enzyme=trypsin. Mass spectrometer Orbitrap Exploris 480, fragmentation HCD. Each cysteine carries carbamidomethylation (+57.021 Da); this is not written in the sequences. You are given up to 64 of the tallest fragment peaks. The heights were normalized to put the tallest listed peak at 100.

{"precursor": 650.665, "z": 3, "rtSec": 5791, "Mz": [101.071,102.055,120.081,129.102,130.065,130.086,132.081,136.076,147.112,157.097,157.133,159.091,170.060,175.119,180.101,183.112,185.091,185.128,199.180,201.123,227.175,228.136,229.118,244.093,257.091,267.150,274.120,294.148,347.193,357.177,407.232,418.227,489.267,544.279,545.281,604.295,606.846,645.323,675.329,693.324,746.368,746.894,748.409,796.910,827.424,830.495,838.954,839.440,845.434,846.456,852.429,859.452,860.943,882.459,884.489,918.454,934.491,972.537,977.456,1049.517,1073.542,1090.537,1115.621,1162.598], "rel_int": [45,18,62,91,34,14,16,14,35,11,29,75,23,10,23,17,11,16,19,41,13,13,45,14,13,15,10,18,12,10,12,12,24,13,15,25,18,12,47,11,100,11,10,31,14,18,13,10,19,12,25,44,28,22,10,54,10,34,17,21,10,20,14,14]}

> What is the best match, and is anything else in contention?
WSGTEVKIDGEDLLIM[Oxidation]K 99%

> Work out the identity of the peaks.
y1-H2O at 129.102, W immonium at 159.091, y7-H2O at 859.452, y1 at 147.112, y16++ at 882.459, y9 at 1049.517, E immonium at 102.055, y2 at 294.148, y1-NH3 at 130.086, y10 at 1162.598, y3 at 407.232, b2 at 274.120, y8 at 934.491

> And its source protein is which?
Co-chaperonin GroES (groES, B5ZRD7, Rhizobium leguminosarum), residues 73 to 89.

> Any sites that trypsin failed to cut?
The chain stayed uncut after K7, which makes 1.

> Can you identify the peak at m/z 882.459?
m/z 882.459 represents y16++, namely the last 16 residues (SGTEVKIDGEDLLIMK), charge 2+.

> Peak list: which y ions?
y1, y2, y3, y8, y9, y10 and y16.